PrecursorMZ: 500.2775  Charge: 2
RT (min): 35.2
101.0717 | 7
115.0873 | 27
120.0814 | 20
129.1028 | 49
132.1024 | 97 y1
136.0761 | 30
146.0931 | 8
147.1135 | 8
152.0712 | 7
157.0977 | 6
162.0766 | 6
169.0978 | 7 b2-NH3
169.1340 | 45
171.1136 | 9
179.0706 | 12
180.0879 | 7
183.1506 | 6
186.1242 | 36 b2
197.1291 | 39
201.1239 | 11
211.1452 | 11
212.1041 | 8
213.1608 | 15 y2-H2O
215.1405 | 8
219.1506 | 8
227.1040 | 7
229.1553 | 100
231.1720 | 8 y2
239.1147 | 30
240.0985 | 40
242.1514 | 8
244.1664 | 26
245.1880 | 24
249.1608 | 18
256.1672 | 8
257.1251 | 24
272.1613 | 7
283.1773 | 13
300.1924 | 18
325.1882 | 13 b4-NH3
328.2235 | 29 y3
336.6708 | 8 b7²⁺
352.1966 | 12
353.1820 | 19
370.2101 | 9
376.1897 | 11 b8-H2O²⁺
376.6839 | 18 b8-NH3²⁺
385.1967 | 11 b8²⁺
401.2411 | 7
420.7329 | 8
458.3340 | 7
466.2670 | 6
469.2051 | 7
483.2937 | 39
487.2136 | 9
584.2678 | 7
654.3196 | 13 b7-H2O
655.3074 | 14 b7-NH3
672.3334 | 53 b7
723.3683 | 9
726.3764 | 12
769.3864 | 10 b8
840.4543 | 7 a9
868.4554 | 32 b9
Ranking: {"GKVGNSEPVL": "weak, 50%"}

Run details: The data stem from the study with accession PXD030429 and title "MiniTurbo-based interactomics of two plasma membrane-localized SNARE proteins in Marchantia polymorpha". Material from Marchantia polymorpha was analysed. Digestion was done with trypsin. How were the spectra acquired? On Q Exactive, using HCD.